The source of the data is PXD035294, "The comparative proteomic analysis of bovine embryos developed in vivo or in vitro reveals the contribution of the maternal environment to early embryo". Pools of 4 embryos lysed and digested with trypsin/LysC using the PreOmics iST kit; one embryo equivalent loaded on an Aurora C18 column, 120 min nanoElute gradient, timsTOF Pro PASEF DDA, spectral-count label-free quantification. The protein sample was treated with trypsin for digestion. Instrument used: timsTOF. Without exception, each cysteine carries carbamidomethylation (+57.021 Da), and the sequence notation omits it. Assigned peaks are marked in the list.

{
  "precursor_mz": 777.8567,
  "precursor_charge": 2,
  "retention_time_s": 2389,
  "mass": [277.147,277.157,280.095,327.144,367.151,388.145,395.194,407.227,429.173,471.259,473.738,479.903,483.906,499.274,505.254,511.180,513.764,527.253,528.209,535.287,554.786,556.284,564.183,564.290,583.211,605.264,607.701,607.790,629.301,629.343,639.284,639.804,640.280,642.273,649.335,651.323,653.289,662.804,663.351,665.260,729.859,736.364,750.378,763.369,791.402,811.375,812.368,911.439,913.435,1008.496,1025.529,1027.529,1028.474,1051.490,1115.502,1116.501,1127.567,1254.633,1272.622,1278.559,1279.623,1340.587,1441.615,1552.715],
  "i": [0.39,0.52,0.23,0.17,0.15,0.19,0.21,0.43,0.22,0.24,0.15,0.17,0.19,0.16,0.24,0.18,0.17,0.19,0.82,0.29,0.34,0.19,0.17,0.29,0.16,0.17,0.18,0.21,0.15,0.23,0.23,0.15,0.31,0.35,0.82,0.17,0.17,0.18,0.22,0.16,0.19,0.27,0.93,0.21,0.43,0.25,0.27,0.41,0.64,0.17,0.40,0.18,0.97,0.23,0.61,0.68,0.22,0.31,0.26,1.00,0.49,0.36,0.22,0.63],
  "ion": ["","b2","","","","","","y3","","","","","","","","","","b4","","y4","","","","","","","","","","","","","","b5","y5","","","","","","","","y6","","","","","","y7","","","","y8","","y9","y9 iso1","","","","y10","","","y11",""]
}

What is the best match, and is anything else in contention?
IYYSDYTNQM[Oxidation]IK
Probability: 0.99

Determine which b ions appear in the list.
b2, b4 and b5.

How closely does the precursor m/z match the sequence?
-5.4 ppm, based on a calculated m/z of 777.8609.

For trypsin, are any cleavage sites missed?
Count: 0.